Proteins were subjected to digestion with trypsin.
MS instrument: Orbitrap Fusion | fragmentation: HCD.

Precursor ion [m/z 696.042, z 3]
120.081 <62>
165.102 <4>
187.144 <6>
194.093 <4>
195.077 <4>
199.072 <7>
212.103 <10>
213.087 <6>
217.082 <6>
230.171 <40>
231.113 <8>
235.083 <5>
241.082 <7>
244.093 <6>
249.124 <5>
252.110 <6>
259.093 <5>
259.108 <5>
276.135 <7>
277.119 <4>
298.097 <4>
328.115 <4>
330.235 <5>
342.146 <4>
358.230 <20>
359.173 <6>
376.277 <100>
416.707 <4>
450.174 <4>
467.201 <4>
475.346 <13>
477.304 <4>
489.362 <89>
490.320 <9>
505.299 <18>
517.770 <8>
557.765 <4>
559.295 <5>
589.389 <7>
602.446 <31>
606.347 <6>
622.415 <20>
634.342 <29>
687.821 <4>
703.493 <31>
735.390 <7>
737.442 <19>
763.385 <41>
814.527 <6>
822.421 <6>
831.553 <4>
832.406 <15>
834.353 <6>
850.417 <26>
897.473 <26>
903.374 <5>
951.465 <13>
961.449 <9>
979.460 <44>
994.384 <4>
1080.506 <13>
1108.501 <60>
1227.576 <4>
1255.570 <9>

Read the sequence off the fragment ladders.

Given a precursor m/z of 696.042 and a charge of 3+, the neutral mass equals 2085.104 Da.

y-ion ladder, read starting at the C-terminus, from H2O plus a proton (19.018):
y1 376.277: +357.259 = K(+229.16)
y2 489.362: +113.085 = L/I
y3 602.446: +113.084 = L/I
y4 703.493: +101.047 = T
y5 831.553: +128.060 = Q
Gap from the last y ion to MH+: 1254.56 = an unread stretch

The b series goes from the N-terminus, and its starting value is a proton (1.007):
b1 358.230: +357.223 = Q with the terminal +229.16
b2 505.299: +147.069 = F
b3 634.342: +129.043 = E
b4 763.385: +129.043 = E
b5 850.417: +87.032 = S
b6 979.460: +129.043 = E
b7 1108.501: +129.041 = E
b8 1255.570: +147.069 = F

So the match is [TMT6plex]-QFEESEEFQTLLK[TMT6plex], and its mass works out to 2085.104 Da. The steps do not tell L from I, so the letters chosen there are not shown by the ladders.

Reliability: 99%
Interpreted peaks:
* 376.28 = y1+
* 489.36 = y2+
* 120.08 = imm(F)
* 1108.50 = b7+
* 979.46 = b6+
* 763.39 = b4+
* 230.17 = cleaved tag
* 602.45 = y3+
* 703.49 = y4+
* 634.34 = b3+
* 850.42 = b5+
* 358.23 = b1+
* 505.30 = b2+
* 832.41 = b5-H2O+
* 1080.51 = a7+
* 951.47 = a6+
* 1255.57 = b8+
* 961.45 = b6-H2O+
* 276.14 = int(FQ)
* 735.39 = a4+
* 199.07 = int(ES-H2O)
* 241.08 = int(EE-H2O)
* 606.35 = a3+
* 217.08 = int(ES)
* 814.53 = y5-NH3+
* 822.42 = a5+
* 259.09 = int(EE)
* 249.12 = int(FE-CO)
* 330.24 = a1+
* 259.11 = int(FE-H2O)
* 831.55 = y5+
* 1227.58 = a8+
* 277.12 = int(FE)
* 477.30 = a2+
Probably co-isolated: [TMT6plex]-EEAC[Carbamidomethyl]DC[Carbamidomethyl]LFEIVNK[TMT6plex], charge 3, m/z 695.69; its peaks: y2+ 490.32, b3+ 559.30, y3+ 589.39, b5+ 834.35, b6+ 994.38